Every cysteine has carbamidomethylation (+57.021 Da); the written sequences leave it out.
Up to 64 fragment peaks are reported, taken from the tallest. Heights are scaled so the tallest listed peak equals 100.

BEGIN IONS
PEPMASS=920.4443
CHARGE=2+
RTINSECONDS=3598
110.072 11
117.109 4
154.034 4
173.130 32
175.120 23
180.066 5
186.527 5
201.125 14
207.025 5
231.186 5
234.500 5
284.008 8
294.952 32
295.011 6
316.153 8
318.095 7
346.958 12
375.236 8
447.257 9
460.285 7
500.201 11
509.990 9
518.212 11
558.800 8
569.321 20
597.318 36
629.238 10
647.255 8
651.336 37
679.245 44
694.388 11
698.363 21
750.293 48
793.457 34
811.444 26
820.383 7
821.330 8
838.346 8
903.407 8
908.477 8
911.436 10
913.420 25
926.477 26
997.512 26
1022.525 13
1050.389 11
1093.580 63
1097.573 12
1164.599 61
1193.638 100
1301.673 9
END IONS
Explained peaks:
ion	m/z
y(1) +R	175.120
y(3) +TV	375.236
y(5) +GH	569.321
y(6) +E	698.363
y(7) +I	811.444
y(8) +D	926.477
y(9) +A	997.512
y(11) +PV	1193.638
y(11)(2+)	597.318
y(15)(2+)	820.383
b(2) +SL	201.125
b(3) +D	316.153
b(5) +SD	518.212
b(6) +E	647.255
y(8)-H2O	908.477
b(5)-H2O	500.201
b(6)-H2O	629.238
a(2)	173.130
p-H2O(2+)	911.436
int(DSD)	318.095
H immonium	110.072
Likeliest peptide: SLDSDEPVADIEGHTVR
Confidence: 0.99
Other contenders: none
Monoisotopic mass: 1838.8646 Da; Precursor error: +5.1 ppm; Intensity explained: 45%; Bonds covered: 11 of 16; Measured neutral mass: 1838.874 Da

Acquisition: organism=Homo sapiens. Fragmentation by HCD.